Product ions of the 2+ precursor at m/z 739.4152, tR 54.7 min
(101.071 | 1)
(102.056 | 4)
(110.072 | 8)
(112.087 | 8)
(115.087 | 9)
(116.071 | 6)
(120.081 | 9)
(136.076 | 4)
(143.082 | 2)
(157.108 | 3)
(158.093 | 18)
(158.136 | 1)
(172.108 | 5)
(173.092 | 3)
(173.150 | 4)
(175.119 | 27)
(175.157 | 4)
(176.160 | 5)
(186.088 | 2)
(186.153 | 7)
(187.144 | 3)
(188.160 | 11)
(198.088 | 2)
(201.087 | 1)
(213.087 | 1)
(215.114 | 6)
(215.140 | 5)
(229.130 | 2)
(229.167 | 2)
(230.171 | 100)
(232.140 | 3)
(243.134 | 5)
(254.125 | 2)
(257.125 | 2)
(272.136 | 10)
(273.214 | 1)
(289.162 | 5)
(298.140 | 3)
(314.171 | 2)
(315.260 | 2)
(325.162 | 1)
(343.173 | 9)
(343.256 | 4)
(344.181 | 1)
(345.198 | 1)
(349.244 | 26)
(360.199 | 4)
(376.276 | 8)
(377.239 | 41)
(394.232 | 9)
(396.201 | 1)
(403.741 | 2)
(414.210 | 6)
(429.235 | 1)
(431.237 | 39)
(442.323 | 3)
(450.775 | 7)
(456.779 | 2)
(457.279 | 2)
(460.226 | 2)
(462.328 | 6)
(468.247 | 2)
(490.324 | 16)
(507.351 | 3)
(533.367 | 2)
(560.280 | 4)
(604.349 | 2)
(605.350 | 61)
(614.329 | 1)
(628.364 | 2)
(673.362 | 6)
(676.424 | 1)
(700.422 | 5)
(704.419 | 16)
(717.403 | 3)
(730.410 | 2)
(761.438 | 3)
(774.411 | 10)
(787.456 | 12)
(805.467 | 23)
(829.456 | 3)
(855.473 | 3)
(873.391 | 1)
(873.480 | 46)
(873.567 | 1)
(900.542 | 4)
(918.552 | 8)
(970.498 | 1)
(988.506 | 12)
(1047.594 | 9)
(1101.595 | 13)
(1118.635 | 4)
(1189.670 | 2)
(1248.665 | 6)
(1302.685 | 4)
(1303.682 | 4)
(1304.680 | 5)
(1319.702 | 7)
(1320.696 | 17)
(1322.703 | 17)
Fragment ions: 175.119 = y1 +R | 232.140 = y2 +G | 289.162 = y3 +G | 360.199 = y4 +A | 431.237 = y5 +A | 560.280 = y6 +E | 673.362 = y7 +L | 774.411 = y8 +T | 873.480 = y9 +V | 988.506 = y10 +D | 1101.595 = y11 +L | 377.239 = b1 +(+229.16)-F | 490.324 = b2 +L | 605.350 = b3 +D | 704.419 = b4 +V | 805.467 = b5 +T | 918.552 = b6 +L | 1047.594 = b7 +E | 1118.635 = b8 +A | 1189.670 = b9 +A | 157.108 = y1-H2O | 158.093 = y1-NH3 | 215.114 = y2-NH3 | 272.136 = y3-NH3 | 343.173 = y4-NH3 | 414.210 = y5-NH3 | 855.473 = y9-H2O | 970.498 = y10-H2O | 787.456 = b5-H2O | 900.542 = b6-H2O | 349.244 = a1 | 462.328 = a2 | 676.424 = a4 | 730.410 = parent-H2O++ | 115.087 = AA-CO internal | 143.082 = AA internal | 173.092 = EA-CO internal | 186.088 = AGG internal | 187.144 = TL-CO internal | 201.087 = EA internal | 215.140 = TL internal | 243.134 = LE internal | 257.125 = AAGG internal | 314.171 = LEA internal | 344.181 = TLE internal | 429.235 = LDVT internal | 102.056 = immonium E | 112.087 = immonium R-NH3 | 120.081 = immonium F | 230.171 = cleaved tag
First choice: (+229.16)-FLDVTLEAAGGR
How sure: 99%
Modified residues: a TMT 6/10/11-plex tag on the N-terminus
Formula: C63[13C]4H109N16[15N]O20
Precursor error: +1.3 ppm
Cleavages seen: 11 of 11
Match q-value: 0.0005
Taxon: Mus musculus
Precursor neutral mass: 1476.816 Da

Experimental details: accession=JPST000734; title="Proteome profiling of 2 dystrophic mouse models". Organism: Mus musculus. Sample conditions: strain: C57BL/6 background; material: tibialis anterior muscle; health: mixed: healthy and Duchenne muscular dystrophy models; time: 16 weeks of age; multiplexed genotypes: wild type, mdx, mdx52 (3 mice each); fraction: IEF fraction 34. For digestion, trypsin was used. Run on Q Exactive, fragmented with HCD.